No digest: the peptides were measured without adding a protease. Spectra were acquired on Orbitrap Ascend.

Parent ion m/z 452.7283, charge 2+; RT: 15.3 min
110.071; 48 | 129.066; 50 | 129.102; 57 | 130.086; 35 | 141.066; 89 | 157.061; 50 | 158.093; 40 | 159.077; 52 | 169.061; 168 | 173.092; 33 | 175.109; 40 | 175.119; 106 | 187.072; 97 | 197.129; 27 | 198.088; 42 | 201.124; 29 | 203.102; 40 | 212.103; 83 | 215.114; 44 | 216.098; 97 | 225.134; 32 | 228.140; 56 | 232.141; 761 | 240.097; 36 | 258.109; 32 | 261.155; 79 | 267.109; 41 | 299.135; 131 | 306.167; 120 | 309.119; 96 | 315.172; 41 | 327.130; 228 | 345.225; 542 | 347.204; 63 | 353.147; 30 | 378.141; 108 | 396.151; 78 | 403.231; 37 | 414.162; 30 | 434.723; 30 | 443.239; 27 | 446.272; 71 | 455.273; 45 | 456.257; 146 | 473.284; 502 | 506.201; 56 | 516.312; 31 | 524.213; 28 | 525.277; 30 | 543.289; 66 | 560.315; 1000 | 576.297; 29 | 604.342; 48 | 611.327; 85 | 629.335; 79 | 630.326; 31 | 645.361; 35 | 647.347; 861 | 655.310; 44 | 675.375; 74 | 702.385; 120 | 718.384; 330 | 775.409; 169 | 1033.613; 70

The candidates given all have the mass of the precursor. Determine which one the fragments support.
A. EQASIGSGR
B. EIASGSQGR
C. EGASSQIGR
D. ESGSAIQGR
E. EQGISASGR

C. Count of matched b and y ions: 5 for A, 3 for B, 10 for C, 4 for D and 5 for E.

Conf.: 99%
Labelled peaks:
internal-GA 129.066
y1-NH3 158.093
a2 159.077
b2-H2O 169.061
y1 175.119
b2 187.072
internal-SQ-H2O 198.088
y2-NH3 215.114
internal-SQ 216.098
y2 232.141
b3-H2O 240.097
b3 258.109
y6-H2O++ 315.172
b4-H2O 327.130
y3 345.225
b5-H2O 414.162
y4-H2O 455.273
y4-NH3 456.257
y4 473.284
y5-NH3 543.289
y5 560.315
y6-H2O 629.335
y6-NH3 630.326
y6 647.347
b7-H2O 655.310
y7 718.384
y8 775.409
Likely co-fragmented peptide: ETASAVATR [z=2] - y3 347.204, y4 446.272, y6 604.342, y7 675.375